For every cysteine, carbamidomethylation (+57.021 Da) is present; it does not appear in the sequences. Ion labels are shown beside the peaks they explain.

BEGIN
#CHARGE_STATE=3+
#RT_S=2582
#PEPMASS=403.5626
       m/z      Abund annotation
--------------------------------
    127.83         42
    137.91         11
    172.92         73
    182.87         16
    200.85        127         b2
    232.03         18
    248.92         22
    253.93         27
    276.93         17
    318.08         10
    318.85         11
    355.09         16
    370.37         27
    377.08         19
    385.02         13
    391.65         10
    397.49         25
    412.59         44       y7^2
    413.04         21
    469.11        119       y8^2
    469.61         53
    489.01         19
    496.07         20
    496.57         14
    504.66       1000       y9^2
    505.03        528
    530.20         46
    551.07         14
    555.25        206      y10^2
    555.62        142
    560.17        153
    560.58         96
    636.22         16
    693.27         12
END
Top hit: VTAIDNLHLGR 0.99
Modifications: none
Calculated mass: 1207.6673 Da
Bonds covered: 4 of 10
Neutral mass: 1207.666 Da
Residues whose order the peaks leave open: D5-R11

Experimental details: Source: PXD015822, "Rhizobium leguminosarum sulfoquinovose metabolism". Organism of origin: Rhizobium cf. leguminosarum. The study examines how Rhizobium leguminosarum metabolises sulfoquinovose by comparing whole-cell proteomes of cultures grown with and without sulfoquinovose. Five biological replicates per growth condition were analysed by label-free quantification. Proteolysis: trypsin. Tandem mass spectra were obtained on LTQ Orbitrap Elite by means of CID fragmentation. Fragment tolerance: 0.5 m/z.